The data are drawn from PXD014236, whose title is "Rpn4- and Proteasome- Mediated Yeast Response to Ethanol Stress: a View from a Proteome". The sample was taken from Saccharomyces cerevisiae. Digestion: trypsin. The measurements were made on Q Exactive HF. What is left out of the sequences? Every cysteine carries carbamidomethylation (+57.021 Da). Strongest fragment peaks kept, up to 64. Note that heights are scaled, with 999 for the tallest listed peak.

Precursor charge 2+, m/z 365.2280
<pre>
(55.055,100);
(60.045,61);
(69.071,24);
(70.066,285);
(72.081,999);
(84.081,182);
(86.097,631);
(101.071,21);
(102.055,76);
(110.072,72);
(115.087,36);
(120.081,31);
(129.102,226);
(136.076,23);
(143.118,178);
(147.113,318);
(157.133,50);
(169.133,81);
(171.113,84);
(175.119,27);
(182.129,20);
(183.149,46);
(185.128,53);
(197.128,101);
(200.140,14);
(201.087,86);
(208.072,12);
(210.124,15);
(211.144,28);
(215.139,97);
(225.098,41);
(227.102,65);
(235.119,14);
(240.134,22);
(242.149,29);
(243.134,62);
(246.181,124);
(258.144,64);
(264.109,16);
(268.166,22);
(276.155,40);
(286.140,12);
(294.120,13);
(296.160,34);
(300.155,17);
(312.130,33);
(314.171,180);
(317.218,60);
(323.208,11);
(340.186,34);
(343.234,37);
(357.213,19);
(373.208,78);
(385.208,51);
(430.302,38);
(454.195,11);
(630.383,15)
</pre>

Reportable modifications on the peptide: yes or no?
No modifications to list.

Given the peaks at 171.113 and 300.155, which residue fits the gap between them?
Delta = 129.042; match: glutamate (E) (residue mass 129.043).

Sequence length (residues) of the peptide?
It contains 7 residues.

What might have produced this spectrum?
VAELAVK (confidence 99%)

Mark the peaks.
  72.081 imm V
  84.081 imm K-NH3
  86.097 imm L/I
  102.055 imm E
  129.102 y1-H2O
  143.118 a2
  147.113 y1
  157.133 int. LA-CO
  171.113 b2
  185.128 int. LA
  201.087 int. AE
  215.139 int. EL-CO
  243.134 int. EL
  246.181 y2
  296.160 int. AEL-H2O
  300.155 b3
  314.171 int. AEL
  317.218 y3
  385.208 int. AELA
  430.302 y4
  630.383 y6

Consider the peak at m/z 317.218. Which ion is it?
Identity of m/z 317.218: y3 - the last 3 residues (AVK), charge 1+.